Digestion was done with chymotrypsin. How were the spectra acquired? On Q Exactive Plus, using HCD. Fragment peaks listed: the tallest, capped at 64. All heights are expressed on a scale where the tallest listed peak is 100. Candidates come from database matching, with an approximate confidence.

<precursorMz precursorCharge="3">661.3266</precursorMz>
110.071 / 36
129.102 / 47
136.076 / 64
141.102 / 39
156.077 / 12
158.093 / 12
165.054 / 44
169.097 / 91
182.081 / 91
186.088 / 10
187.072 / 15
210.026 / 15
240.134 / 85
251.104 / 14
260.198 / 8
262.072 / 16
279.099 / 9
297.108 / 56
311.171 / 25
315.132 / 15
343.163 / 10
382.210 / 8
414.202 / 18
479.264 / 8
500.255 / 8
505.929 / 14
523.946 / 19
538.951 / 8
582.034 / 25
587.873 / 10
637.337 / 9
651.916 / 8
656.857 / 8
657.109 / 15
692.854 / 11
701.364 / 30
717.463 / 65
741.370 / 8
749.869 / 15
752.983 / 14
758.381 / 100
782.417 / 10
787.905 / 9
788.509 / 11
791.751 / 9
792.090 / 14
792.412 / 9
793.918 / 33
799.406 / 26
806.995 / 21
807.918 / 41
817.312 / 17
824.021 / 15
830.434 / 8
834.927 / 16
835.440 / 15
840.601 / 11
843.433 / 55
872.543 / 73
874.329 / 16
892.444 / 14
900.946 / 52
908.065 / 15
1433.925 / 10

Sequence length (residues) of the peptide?
17 residues long.

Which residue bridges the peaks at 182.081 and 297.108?
Difference 115.027, in line with aspartate (D) (residue mass 115.027).

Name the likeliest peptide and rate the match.
- NAEVHRKHIMGQNVADY [99%]

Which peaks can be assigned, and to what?
- b13²⁺, 758.38
- y1, 182.08
- immonium Y, 136.08
- y2, 297.11
- b15²⁺, 843.43
- b16²⁺, 900.95
- b14²⁺, 807.92
- immonium H, 110.07
- b12²⁺, 701.36
- b14-NH3²⁺, 799.41
- b4, 414.20
- b15-NH3²⁺, 834.93
- int(AD), 187.07
- b13-NH3²⁺, 749.87
- b3, 315.13
- b7, 835.44
- b16-NH3²⁺, 892.44
- a2, 158.09
- b12-NH3²⁺, 692.85
- b2, 186.09
- b11²⁺, 637.34
- y2-H2O, 279.10

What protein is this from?
Large ribosomal subunit protein uL18 (RPL5, P46777), residues 191 to 207.

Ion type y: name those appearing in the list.
y1 and y2.

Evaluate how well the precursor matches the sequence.
Compared with the calculated m/z (661.3269), the error amounts to -0.4 ppm.

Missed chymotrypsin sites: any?
No site was missed.